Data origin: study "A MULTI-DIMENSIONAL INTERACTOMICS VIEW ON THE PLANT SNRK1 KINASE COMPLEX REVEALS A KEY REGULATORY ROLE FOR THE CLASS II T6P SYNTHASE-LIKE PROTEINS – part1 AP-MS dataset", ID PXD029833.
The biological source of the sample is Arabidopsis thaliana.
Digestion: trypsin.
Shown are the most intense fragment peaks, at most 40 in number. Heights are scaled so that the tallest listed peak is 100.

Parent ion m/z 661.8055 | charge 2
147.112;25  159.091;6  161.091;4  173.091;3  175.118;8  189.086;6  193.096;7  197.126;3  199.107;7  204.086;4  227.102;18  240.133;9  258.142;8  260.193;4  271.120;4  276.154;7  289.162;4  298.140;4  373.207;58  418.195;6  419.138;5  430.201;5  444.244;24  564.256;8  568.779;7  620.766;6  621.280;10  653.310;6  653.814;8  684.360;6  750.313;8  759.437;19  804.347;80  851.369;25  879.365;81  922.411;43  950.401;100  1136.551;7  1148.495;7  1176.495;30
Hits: {"MRFEGEEAPEK": "confident, 99%"}
Modified residues: none
Molecular formula: C56H87N15O20S
Monoisotopic mass: 1321.5973 Da
Bonds covered: 7 of 10
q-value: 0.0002
Peak assignments: [(147.112, "y1"), (276.154, "y2"), (373.207, "y3"), (444.244, "y4"), (564.256, "b4"), (621.280, "b5"), (750.313, "b6"), (879.365, "b7"), (950.401, "b8"), (1176.495, "b10"), (258.142, "y2-H2O"), (271.120, "b2-NH3"), (851.369, "a7"), (922.411, "a8"), (1148.495, "a10"), (199.107, "internal PE-CO"), (227.102, "internal PE"), (298.140, "internal EAP")]